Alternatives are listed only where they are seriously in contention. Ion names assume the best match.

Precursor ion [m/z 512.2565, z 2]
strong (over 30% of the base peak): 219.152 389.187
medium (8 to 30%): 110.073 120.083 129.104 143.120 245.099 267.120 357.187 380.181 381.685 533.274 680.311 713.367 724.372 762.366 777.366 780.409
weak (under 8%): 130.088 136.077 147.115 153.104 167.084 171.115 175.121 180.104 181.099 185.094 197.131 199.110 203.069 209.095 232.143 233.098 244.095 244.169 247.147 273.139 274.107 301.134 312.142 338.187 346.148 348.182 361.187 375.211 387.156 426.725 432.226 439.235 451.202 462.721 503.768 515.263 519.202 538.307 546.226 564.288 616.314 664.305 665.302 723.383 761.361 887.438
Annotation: 175.121 is y1 +R, 232.143 is y2 +G, 361.187 is y3 +E, 432.226 is y4 +A, 533.274 is y5 +T, 680.311 is y6 +M(ox), 777.366 is y7 +P, 389.187 is y7 2+, 462.721 is y8 2+ +F, 247.147 is b2 +VF, 515.263 is y5-H2O, 616.314 is y6-CH4SO, 713.367 is y7-CH4SO, 357.187 is y7-CH4SO 2+, 380.181 is y7-H2O 2+, 219.152 is a2, 245.099 is int. PM(ox), 346.148 is int. PM(ox)T, 546.226 is int. PM(ox)TAE, 120.083 is imm F
Ranking: {"VFPM(ox)TAEGR": "99%"}
Modifications: oxidation on M4 | Monoisotopic mass: 1022.4855 Da | Explained intensity: 61% | Bonds covered: 8 of 8 | Measured neutral mass: 1022.498 Da

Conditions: Experimental condition: material: bacterial cells; medium: meat simulation medium; time: exponential growth phase. enzyme=trypsin. Acquired on Q Exactive HF-X with HCD.